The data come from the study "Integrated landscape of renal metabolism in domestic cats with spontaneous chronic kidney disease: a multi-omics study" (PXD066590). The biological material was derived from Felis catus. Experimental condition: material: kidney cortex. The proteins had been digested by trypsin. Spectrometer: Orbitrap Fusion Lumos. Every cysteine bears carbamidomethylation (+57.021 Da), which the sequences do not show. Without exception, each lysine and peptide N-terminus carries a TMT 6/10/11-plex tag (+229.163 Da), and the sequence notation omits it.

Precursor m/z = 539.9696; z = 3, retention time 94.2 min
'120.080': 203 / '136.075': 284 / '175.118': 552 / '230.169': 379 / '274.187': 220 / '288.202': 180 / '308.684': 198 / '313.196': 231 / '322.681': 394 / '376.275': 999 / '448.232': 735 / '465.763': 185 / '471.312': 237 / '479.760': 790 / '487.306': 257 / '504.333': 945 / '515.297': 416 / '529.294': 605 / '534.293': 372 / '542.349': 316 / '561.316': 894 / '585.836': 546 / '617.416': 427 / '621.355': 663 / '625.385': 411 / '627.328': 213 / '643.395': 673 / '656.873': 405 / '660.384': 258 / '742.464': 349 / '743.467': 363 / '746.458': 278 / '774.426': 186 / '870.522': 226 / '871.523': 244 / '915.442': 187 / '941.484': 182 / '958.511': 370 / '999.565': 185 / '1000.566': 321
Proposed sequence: REELSNVLAAMR
ID confidence: secure, 99%
Mods: only the fixed ones | Molecular formula: C65[13C]4H121N20[15N]O21S | Matched intensity: 48% | Bond coverage: 8 of 11 | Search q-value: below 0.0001 | Source protein: Large ribosomal subunit protein eL36 (A0ABI7WN83) | Measured neutral mass: 1616.887 Da
Peak labels: y1 (175.118), whole tag (230.169), b3++ (322.681), y4 (448.232), b6++ (479.760), b7++ (529.294), precursor-NH3+++ (534.293), y5 (561.316), b8++ (585.836), b9++ (621.355), b3-NH3 (627.328), b10++ (656.873), y6 (660.384), y7 (774.426), b6-NH3 (941.484), b6 (958.511)